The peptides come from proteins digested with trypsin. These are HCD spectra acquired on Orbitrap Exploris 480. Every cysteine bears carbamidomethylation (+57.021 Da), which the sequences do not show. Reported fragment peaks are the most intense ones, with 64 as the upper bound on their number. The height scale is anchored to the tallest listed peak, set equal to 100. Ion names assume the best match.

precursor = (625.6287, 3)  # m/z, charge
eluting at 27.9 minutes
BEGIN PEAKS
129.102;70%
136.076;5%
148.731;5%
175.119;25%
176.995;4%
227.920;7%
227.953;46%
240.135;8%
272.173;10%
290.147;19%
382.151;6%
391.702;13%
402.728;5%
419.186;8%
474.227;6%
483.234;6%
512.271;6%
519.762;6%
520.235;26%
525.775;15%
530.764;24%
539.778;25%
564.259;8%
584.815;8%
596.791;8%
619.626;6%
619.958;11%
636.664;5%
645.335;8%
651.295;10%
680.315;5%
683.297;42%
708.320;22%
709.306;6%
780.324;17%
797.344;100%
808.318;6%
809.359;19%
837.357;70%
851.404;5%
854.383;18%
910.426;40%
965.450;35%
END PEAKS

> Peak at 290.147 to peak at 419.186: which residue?
The spacing comes out at 129.039. That corresponds to glutamate (E), residue mass 129.043.

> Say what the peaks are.
136.08 → Y immonium
175.12 → y(1)
290.15 → y(2)
419.19 → y(3)
474.23 → b(8)-H2O^2+
483.23 → b(8)^2+
519.76 → y(8)^2+
520.24 → y(4)
530.76 → b(9)-H2O^2+
539.78 → b(9)^2+
564.26 → b(4)
596.79 → b(10)^2+
619.63 → prec-H2O^3+
619.96 → prec-NH3^3+
651.30 → b(5)
680.32 → a(6)
683.30 → y(5)
708.32 → b(6)
780.32 → y(6)-NH3
797.34 → y(6)
809.36 → a(7)
837.36 → b(7)
910.43 → y(7)
965.45 → b(8)

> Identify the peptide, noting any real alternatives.
ERMFSGEKINYTEDR
Confidence: 0.99

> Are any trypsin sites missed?
n = 2; after R2 and K8.

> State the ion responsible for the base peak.
Ion y(6) is the peak at m/z 797.344: the last 6 residues (NYTEDR), charge 1+.

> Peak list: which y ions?
y1, y2, y3, y4, y5, y6, y7 and y8.

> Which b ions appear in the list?
b4, b5, b6, b7, b8, b9 and b10.